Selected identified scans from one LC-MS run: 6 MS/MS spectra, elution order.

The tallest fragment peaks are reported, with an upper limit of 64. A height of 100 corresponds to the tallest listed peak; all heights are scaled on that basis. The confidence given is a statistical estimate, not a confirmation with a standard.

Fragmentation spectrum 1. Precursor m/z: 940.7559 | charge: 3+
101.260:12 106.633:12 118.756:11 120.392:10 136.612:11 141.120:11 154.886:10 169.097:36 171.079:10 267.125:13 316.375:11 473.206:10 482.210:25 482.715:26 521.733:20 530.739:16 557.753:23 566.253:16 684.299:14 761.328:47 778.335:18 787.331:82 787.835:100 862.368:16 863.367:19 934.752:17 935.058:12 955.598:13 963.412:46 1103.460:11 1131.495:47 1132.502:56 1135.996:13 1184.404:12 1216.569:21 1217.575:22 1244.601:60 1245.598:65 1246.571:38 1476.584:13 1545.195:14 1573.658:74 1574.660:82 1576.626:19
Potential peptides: {"RMESETQTPAIPSTSESSHPDADSEK selected as M+3": "high"}
Fragment matches: int. PA (169.097) | b_8-H2O++ (473.206) | b_8++ (482.210) | b_8++ isotope (482.715) | b_9-H2O++ (521.733) | b_9++ (530.739) | b_10-NH3++ (557.753) | b_10++ (566.253) | y_7 (761.328) | y_15-H2O++ (778.335) | y_15++ (787.331) | y_15++ isotope (787.835) | b_7 (862.368) | b_7 isotope (863.367) | b_8 (963.412) | b_10 (1131.495) | b_10 isotope (1132.502) | b_11 (1244.601) | b_11 isotope (1245.598) | y_14 (1476.584) | y_15 (1573.658) | y_15 isotope (1574.660)

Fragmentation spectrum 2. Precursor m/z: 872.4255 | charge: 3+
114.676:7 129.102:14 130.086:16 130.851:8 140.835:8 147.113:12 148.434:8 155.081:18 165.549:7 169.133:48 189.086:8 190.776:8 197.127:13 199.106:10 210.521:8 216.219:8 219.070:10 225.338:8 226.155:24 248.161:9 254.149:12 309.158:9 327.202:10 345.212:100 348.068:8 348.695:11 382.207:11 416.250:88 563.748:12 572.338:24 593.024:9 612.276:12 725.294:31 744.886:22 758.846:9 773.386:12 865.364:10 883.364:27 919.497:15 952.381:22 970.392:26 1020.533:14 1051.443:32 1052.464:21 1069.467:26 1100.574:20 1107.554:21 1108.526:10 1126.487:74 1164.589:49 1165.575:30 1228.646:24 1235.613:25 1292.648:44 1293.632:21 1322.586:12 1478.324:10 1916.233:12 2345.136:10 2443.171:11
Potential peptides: {"GAEQHMASASVGPVGAGSTSM[Oxidation]LGVAPTK selected as M+1": "very high"}
Fragment matches: y_1-H2O (129.102) | y_1-NH3 (130.086) | y_1 (147.113) | int. GP (155.081) | int. PV-CO (169.133) | int. ST (189.086) | int. PV (197.127) | int. PT (199.106) | y_2 (248.161) | int. VGP (254.149) | y_3-H2O (327.202) | y_3 (345.212) | int. PVGAG (382.207) | y_4 (416.250) | b_12++ (563.748) | y_6 (572.338) | b_13++ (612.276) | b_7 (725.294) | y_16++ (744.886) | y_17++ (773.386) | b_9-H2O (865.364) | b_9 (883.364) | y_9 (919.497) | b_10-H2O (952.381) | b_10 (970.392) | y_10 (1020.533) | b_11-H2O (1051.443) | b_11 (1069.467) | y_11 (1107.554) | b_12 (1126.487) | y_12 (1164.589) | y_14-CH4SO (1228.646) | y_13 (1235.613) | y_14 (1292.648)

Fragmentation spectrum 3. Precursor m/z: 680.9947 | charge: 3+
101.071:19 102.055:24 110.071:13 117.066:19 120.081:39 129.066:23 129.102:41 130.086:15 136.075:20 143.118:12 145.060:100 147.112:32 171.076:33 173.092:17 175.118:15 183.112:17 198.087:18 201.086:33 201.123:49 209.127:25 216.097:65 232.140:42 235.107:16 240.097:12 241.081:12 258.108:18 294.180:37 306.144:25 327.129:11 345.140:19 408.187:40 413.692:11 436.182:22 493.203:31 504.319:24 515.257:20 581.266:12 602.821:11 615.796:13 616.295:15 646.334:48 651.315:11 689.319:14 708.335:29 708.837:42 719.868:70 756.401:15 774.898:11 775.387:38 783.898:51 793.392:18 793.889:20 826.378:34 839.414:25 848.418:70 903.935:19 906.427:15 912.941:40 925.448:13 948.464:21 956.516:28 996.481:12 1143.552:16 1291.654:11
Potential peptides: {"SGAEEQFSEATNREPLFK selected as M+1": "very high"}
Fragment matches: immonium Q (101.071) | immonium E (102.055) | a_2 (117.066) | immonium F (120.081) | int. GA (129.066) | y_1-H2O (129.102) | y_1-NH3 (130.086) | b_2 (145.060) | y_1 (147.112) | int. AT (173.092) | b_3-H2O (198.087) | int. AE (201.086) | b_3 (216.097) | int. FS (235.107) | int. EQ-H2O (240.097) | int. EQ (258.108) | y_2 (294.180) | b_4-H2O (327.129) | b_4 (345.140) | y_4 (504.319) | y_10++ (602.821) | y_11++ (646.334) | y_12++ (719.868) | y_13-H2O++ (774.898) | y_13-NH3++ (775.387) | y_13++ (783.898) | y_14-H2O++ (839.414) | y_14++ (848.418) | y_15-H2O++ (903.935) | y_15++ (912.941) | y_16++ (948.464) | y_11 (1291.654)

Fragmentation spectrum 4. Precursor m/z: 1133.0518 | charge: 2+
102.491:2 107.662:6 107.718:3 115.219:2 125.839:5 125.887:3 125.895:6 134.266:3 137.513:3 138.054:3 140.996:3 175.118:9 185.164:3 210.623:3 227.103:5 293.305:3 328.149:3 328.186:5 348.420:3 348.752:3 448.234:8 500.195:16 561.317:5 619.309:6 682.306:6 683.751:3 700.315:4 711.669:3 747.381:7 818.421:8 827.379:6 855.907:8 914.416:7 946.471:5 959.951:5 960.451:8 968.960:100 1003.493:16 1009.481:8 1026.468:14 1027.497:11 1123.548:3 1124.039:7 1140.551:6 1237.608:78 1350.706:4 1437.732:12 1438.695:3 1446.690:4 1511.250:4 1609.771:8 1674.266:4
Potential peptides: {"IVDPETGDSLPHGQAGEIC[Carbamidomethyl]IR selected as M+1": "very high"}
Fragment matches: y_1 (175.118) | a_2 (185.164) | int. PE (227.103) | int. PET (328.149) | b_3 (328.186) | y_3 (448.234) | int. PETGD (500.195) | y_4 (561.317) | y_11++ (619.309) | y_6 (747.381) | y_7 (818.421) | b_8 (827.379) | y_16++ (855.907) | b_9 (914.416) | y_8 (946.471) | y_18-H2O++ (959.951) | y_18-NH3++ (960.451) | y_18++ (968.960) | y_9 (1003.493) | b_10-H2O (1009.481) | y_19++ (1026.468) | b_10 (1027.497) | prec-H2O++ (1123.548) | prec-NH3++ (1124.039) | y_10 (1140.551) | y_11 (1237.608) | y_12 (1350.706) | y_13 (1437.732) | b_14 (1446.690) | y_15 (1609.771)

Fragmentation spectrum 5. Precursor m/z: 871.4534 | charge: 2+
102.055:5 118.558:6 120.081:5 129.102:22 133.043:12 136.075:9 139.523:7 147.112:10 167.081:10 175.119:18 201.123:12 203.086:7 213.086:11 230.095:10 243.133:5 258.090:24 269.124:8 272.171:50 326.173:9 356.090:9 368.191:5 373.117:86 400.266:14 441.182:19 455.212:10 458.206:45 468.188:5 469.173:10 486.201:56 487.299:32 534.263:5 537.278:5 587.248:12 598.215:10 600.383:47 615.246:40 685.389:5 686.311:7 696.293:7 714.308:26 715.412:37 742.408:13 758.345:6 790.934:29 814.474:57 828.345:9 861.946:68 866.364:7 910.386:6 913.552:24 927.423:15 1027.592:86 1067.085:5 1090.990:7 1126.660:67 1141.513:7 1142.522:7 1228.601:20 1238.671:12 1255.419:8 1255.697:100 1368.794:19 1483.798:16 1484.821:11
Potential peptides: {"C[Carbamidomethyl]PDIEVNVVDISKPR selected as M+1": "very high"}
Fragment matches: immonium E (102.055) | a_1 (133.043) | y_1 (175.119) | int. IS (201.123) | int. PD (213.086) | a_2 (230.095) | int. IE (243.133) | b_2 (258.090) | y_2 (272.171) | int. PDI (326.173) | b_3 (373.117) | y_3 (400.266) | int. PDIE (455.212) | a_4 (458.206) | b_4-H2O (468.188) | b_4 (486.201) | y_4 (487.299) | a_5 (587.248) | y_5 (600.383) | b_5 (615.246) | b_6-H2O (696.293) | b_6 (714.308) | y_6 (715.412) | y_13++ (742.408) | y_14++ (790.934) | y_7 (814.474) | b_7 (828.345) | prec-H2O++ (861.946) | b_8-NH3 (910.386) | y_8 (913.552) | b_8 (927.423) | y_9 (1027.592) | y_10 (1126.660) | b_10 (1141.513) | b_10 isotope (1142.522) | y_11-NH3 (1238.671) | y_11 (1255.697) | y_12 (1368.794) | y_13 (1483.798)

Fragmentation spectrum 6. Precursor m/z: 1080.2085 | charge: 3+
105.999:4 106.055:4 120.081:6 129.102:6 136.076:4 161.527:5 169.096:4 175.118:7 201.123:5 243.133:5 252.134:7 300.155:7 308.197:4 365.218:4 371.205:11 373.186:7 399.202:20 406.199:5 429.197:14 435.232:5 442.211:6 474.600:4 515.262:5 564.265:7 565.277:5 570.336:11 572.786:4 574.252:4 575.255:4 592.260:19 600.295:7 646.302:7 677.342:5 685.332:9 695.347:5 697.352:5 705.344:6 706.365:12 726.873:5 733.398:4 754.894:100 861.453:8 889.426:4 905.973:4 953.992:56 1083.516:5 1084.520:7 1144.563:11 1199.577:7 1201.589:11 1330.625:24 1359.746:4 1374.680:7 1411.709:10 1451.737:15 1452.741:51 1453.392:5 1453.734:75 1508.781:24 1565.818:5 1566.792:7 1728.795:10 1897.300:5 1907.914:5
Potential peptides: {"DKPMGGVPFQAAMPPGFPPLGPADQYPQLGR selected as M+2": "high"}
Fragment matches: immonium F (120.081) | immonium Y (136.076) | int. PA (169.096) | y_1 (175.118) | int. PPG (252.134) | int. PPL (308.197) | int. PPLG (365.218) | int. PFQ (373.186) | int. PPGF (399.202) | int. PMGGV (442.211) | y_9-H2O++ (515.262) | y_5 (570.336) | y_10++ (572.786) | b_12++ (600.295) | int. PFQAAM (646.302) | b_7 (685.332) | y_13-H2O++ (697.352) | b_14-H2O++ (705.344) | y_13++ (706.365) | y_6 (733.398) | y_14++ (754.894) | y_7 (861.453) | y_18++ (953.992) | y_10 (1144.563) | b_12 (1199.577) | y_11 (1201.589) | b_13 (1330.625) | y_27-NH3++ (1374.680) | y_13 (1411.709) | y_14 (1508.781) | b_17 (1728.795)

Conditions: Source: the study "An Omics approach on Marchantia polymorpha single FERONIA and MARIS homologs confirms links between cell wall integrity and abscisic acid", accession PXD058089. The specimen is from Marchantia polymorpha. The sample: run type: fraction series; material: thallus with rhizoids; pooled conditions: Tak-1, Tak-2, Mpfer-1, Mpmri-1; extract: strong cation exchange fractionation; fraction: SCX fraction 7. The protease used was trypsin. Instrument: Q Exactive Plus, HCD.